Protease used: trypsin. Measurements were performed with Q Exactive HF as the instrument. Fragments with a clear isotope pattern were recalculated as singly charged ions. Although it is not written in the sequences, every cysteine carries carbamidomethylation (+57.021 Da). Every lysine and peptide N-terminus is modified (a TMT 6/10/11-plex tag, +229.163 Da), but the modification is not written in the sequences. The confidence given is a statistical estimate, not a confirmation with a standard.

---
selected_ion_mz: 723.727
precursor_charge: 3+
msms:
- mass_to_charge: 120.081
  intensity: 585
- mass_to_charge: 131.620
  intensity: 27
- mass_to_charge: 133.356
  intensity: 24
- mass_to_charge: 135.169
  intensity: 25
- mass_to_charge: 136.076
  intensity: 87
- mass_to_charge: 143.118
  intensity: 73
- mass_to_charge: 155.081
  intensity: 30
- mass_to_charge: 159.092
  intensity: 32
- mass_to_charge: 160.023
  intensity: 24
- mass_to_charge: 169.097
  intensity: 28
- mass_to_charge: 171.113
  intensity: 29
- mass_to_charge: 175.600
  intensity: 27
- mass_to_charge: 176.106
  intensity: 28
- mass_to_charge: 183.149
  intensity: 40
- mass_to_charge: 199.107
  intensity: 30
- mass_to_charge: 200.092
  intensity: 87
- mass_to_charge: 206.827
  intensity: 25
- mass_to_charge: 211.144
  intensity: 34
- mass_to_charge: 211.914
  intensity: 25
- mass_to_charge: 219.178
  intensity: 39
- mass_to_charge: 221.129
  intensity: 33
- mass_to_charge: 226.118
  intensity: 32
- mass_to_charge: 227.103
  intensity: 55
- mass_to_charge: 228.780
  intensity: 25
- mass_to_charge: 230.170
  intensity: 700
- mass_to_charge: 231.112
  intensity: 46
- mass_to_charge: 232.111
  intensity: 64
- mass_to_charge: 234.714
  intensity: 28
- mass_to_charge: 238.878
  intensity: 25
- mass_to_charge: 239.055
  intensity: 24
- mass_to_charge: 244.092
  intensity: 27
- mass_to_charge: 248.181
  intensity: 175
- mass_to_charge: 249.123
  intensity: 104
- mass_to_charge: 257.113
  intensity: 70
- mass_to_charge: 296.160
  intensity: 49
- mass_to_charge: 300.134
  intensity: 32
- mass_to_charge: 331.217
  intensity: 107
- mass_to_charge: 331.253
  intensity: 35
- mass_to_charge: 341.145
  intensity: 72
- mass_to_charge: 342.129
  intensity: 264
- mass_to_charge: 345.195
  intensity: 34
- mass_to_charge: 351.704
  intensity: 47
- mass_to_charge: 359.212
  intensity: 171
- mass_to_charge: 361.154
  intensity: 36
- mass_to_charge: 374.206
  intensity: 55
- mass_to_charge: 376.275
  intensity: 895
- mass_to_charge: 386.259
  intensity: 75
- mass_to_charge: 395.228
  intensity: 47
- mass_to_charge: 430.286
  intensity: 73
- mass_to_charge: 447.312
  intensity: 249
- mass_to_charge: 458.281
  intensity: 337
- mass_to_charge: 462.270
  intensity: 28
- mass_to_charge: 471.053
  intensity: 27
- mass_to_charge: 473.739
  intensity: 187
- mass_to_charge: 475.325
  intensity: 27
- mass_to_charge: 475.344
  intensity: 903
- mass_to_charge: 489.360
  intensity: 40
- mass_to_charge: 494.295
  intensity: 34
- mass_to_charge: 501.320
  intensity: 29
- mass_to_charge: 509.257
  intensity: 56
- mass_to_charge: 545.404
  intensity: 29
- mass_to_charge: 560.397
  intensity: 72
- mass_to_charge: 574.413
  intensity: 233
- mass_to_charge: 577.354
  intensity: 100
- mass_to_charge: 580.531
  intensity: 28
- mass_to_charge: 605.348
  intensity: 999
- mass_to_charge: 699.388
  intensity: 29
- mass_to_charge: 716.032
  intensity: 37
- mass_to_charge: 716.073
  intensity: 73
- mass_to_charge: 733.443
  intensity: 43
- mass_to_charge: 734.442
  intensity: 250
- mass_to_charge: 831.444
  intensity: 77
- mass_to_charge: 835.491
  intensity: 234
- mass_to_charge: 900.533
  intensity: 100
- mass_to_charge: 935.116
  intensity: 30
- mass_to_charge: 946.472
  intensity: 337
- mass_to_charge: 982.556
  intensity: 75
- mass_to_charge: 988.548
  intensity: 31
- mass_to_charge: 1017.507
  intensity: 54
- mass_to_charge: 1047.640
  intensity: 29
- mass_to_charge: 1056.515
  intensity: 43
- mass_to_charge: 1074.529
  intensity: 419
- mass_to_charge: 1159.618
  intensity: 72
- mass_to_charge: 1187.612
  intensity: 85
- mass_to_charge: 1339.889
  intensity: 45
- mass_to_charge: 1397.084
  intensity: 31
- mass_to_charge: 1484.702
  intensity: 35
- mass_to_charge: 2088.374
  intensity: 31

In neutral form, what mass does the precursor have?
The neutral mass is 2168.159 Da, from (m/z − 1.00728) × 3.

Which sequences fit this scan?
EVFPEDAGLFTCVVK, very strong

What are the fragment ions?
120.08,immonium F
143.12,internal GL-CO
171.11,internal GL
199.11,internal PE-CO
221.13,internal FT-CO
227.10,internal PE
230.17,tag ion
231.11,internal FT-H2O
244.09,internal DAG
249.12,internal FT
331.22,a(1)
342.13,internal PED
359.21,b(1)
361.15,internal TCV
376.28,y(1)
430.29,a(2)
458.28,b(2)
475.34,y(2)
574.41,y(3)
577.35,a(3)
605.35,b(3)
734.44,y(4)
831.44,b(5)
835.49,y(5)
946.47,b(6)
982.56,y(6)
1017.51,b(7)
1056.52,b(8)-H2O
1074.53,b(8)
1159.62,a(9)
1187.61,b(9)